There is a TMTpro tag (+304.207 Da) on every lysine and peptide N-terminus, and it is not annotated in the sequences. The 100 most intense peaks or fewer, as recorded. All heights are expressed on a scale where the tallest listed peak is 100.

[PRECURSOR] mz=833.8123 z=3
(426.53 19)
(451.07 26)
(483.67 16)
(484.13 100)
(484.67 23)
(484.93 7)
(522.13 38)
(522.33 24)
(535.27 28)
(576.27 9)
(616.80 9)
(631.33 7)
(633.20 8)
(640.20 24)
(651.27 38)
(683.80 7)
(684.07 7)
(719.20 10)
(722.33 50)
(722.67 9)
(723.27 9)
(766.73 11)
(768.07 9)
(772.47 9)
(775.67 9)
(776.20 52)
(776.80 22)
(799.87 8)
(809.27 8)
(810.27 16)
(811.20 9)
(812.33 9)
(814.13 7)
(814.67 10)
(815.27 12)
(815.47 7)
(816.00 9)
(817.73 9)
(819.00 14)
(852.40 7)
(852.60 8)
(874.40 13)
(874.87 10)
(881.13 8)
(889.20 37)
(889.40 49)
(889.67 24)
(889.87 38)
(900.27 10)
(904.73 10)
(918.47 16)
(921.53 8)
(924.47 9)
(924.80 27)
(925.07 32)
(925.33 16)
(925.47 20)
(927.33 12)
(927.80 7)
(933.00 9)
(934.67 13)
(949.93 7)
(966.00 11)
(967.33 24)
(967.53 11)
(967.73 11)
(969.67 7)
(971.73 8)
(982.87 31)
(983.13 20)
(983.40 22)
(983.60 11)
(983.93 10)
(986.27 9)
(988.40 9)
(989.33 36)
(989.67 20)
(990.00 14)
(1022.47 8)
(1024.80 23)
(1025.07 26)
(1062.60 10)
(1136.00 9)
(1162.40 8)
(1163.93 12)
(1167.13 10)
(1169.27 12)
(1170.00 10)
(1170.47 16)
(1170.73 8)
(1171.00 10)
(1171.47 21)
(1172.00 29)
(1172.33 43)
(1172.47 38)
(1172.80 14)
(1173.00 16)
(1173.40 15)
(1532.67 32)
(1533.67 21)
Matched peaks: 484.13 b3++, 776.20 b9++, 722.33 y4, 889.40 b11++, 651.27 y3, 522.13 y2, 989.33 b13++, 1532.67 y12, 925.07 b12++, 1025.07 b14++, 451.07 y1, 640.20 b6++, 967.33 b3, 1533.67 y12 13C, 766.73 y12++, 719.20 b8++, 1062.60 y7, 576.27 b5++, 633.20 y3-H2O, 852.60 b2, 684.07 b7++
Match: KDDPSQSANLLAEAK
Match probability: 99%
Alternative assignments: none found
PTMs: only the fixed ones; Formula: C90[13C]21H186N22[15N]6O35; Error: -0.5 ppm; Matched intensity: 35%; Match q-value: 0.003; From protein: Immunoglobulin G-binding protein A (spa, P38507); Taxon: Staphylococcus aureus; Precursor neutral mass: 2498.415 Da; Order not fixed by the main ion series: K1-D2, P4-S5

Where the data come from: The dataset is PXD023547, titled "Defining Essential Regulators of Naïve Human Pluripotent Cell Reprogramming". The origin of the sample is Homo sapiens. Sample details: material: pluripotent stem cell chromatin; extract: anti-PCGF3+5 chromatin immunoprecipitation (RIME). The digestion used trypsin. The measurements used Orbitrap Fusion Lumos as the mass spectrometer and CID for fragmentation. Fragment masses are of low resolution, good to about 0.5 m/z.